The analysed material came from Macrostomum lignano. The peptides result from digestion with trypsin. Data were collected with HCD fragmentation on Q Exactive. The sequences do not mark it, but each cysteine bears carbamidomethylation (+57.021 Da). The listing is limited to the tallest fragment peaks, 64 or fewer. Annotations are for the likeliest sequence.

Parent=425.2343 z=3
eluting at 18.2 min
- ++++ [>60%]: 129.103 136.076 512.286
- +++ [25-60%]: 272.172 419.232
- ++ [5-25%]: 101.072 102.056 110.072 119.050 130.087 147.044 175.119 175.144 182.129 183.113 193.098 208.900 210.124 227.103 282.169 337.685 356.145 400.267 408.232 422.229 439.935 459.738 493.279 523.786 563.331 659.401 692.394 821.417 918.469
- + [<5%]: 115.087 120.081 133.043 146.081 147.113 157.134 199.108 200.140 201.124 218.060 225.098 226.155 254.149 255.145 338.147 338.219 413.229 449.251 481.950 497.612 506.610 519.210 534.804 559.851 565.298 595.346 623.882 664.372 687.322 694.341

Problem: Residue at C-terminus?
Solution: Arginine, symbol R.

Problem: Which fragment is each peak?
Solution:
ion	m/z
y1	175.12
y2	272.17
y3	400.27
y4	563.33
y4++	282.17
y6	821.42
y7	918.47
y7++	459.74
y8++	523.79
y2-NH3	255.15
y5-H2O++	337.69
b2-H2O	210.12
b3-H2O	338.22
b5-NH3	565.30
b6-NH3	694.34
a1	101.07
a2	200.14
p-H2O+++	419.23
int(PE-CO)	199.11
int(KP)	226.16
int(PE)	227.10
int(PEE)	356.15
int(PEEY)	519.21
imm. E	102.06
imm. Y	136.08

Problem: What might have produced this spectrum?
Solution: QVKPEEYKPR
P(correct): 0.99